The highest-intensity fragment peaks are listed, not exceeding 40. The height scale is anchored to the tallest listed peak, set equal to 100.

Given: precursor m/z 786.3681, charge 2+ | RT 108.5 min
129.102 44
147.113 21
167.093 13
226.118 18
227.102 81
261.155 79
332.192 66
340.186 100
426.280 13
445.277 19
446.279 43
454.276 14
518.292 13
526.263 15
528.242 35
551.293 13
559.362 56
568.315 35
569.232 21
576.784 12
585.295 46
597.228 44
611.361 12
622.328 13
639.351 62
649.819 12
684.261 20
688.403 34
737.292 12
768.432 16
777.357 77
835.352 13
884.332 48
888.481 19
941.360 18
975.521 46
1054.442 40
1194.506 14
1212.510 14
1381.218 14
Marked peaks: y1 +K = 147.113; y2 +N = 261.155; y5 +GTV = 518.292; y7 +GL = 688.403; b8 = 884.332; b9 +G = 941.360; b10 +L = 1054.442; b12 +GT = 1212.510; y1-H2O = 129.102; b12-H2O = 1194.506; parent-H2O(2+) = 777.357
Sequence: NGEEHSTEGLGTVNK
Reliability: 0.90
Runners-up: none in contention
Mods: none
Error: -0.4 ppm
Matched intensity: 31%
Order not shown by the fragments: N1-E8, G11-T12

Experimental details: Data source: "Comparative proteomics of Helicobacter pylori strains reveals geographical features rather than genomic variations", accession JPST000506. Experimental condition: organism: Helicobacter pylori. The enzyme used for digestion was trypsin.